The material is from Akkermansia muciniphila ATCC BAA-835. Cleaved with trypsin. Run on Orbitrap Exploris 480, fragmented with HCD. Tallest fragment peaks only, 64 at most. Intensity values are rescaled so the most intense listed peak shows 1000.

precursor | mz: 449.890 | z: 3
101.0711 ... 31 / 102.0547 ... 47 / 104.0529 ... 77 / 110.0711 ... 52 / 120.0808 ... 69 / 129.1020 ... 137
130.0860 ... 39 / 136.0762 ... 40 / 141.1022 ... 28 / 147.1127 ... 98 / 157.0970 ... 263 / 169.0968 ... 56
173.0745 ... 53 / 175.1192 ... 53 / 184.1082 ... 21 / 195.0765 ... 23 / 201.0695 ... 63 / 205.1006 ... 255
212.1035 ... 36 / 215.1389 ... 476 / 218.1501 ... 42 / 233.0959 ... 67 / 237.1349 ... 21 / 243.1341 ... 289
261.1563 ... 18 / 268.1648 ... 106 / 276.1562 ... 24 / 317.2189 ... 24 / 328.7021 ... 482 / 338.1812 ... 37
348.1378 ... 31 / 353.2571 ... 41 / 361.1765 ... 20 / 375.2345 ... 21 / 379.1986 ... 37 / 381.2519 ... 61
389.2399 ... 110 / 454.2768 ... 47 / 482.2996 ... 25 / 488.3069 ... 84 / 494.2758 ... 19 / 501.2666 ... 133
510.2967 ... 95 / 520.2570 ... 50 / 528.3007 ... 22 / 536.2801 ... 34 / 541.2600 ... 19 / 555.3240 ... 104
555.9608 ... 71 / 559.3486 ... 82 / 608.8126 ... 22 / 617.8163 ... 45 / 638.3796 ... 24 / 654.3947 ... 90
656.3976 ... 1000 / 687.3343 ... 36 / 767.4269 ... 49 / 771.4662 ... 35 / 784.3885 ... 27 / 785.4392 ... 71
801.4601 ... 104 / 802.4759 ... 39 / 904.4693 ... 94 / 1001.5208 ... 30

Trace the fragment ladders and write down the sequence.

Since the precursor at m/z 449.890 has charge 3+, its neutral mass is 1346.648 Da.

y ions in order from the C-terminus, measured from water plus a proton (19.018):
y1 147.1127: +128.0949 = K
y2 218.1501: +71.0374 = A
y3 317.2189: +99.0688 = V
y4 454.2768: +137.0579 = H
y5 555.3240: +101.0472 = T
y6 654.3947: +99.0707 = V
y7 801.4601: +147.0654 = F
y8 904.4693: +103.0092 = C
y9 1001.5208: +97.0515 = P
MH+ exceeds the last y ion by 346.13, corresponding to residues not identified by this step

Partial sequence: <gap 346.13>PCFVTHVAK.

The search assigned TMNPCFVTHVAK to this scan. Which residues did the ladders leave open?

346.13: TMN, 346.131 by calculation
Calculated mass 1346.648 Da; observed 1346.648 Da.

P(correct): 99%
Fragment annotation: 147.1127 y1; 218.1501 y2; 317.2189 y3; 454.2768 y4; 555.3240 y5; 654.3947 y6; 801.4601 y7; 904.4693 y8; 1001.5208 y9; 501.2666 y9(2+); 233.0959 b2; 129.1020 y1-H2O; 130.0860 y1-NH3; 205.1006 a2; 338.1812 int(VTH); 348.1378 int(PCF); 104.0529 immonium M; 110.0711 immonium H; 120.0808 immonium F